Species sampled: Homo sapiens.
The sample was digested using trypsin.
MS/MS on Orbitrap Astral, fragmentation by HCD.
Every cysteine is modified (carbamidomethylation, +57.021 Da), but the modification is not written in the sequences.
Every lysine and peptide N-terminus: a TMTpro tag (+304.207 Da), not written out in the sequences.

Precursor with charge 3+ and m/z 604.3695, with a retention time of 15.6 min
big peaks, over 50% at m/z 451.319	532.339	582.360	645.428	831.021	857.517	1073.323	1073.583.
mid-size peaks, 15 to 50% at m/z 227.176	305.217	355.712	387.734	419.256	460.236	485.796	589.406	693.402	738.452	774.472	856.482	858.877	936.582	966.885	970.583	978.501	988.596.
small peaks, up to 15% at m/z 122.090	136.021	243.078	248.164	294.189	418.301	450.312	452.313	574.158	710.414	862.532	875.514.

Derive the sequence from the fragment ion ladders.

A neutral mass of 1810.087 Da follows from the precursor at m/z 604.3695 with charge 3+.

y ladder (C-terminus first), start = water + proton (19.018):
y1 451.319: +432.301 = K(+304.21)
y2 582.360: +131.041 = M
y3 710.414: +128.054 = Q
y5 936.582: +226.168 = possibly L/I + L/I
From the last y ion up to MH+: 874.51 = an unresolved gap

b series, read from the N-terminus, starting from a proton (1.007):
b1 419.256: +418.249 = N with the terminal +304.21
b2 532.339: +113.083 = L/I
b3 645.428: +113.089 = L/I
b4 774.472: +129.044 = E
b5 875.514: +101.042 = T
b6 988.596: +113.082 = L/I

The complement of y 710.414 lies 113.09 from b 988.596: L/I

The match is NILETLLQMK (calculated mass 1810.088 Da). Telling L from I takes more than these masses.

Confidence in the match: 0.99
Matched peaks: int(IL) 227.18, y3^2 355.71, b1 419.26, y1 451.32, b2 532.34, y2 582.36, b3 645.43, y3 710.41, b4 774.47, b5 875.51, y5 936.58, b6-18 970.58, b6 988.60